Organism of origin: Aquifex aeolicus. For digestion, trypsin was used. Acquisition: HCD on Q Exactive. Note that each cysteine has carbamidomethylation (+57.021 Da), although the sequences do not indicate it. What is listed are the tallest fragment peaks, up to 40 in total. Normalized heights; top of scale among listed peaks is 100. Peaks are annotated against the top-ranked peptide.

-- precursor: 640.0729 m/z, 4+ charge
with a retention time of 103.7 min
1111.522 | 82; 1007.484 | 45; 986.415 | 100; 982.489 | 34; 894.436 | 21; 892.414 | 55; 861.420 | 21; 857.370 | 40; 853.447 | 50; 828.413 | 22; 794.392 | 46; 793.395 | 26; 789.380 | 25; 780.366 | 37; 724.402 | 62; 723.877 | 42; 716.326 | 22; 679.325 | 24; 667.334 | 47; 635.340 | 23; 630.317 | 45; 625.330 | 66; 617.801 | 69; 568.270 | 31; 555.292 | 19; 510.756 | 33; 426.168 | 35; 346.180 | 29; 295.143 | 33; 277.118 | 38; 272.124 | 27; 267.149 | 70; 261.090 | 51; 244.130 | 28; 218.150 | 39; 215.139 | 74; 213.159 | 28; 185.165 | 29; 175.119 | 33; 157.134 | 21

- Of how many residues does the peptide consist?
  22 residues.

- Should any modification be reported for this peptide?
  Yes: oxidation on M16.

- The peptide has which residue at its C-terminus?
  Lysine (K).

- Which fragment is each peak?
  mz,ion
185.17,int IV-CO
213.16,int IV
218.15,y2
244.13,int DK
510.76,y9²⁺
568.27,y10²⁺
617.80,y11²⁺
625.33,b5
630.32,y6-H2O
635.34,y12-CH4SO²⁺
667.33,y12²⁺
723.88,y13²⁺
724.40,b6
828.41,y8-CH4SO
853.45,b7
892.41,y8
982.49,b8
1111.52,b9

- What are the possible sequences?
  ERPEIVEEELVVDKPM[Oxidation]SVEDAK, almost certain, 99%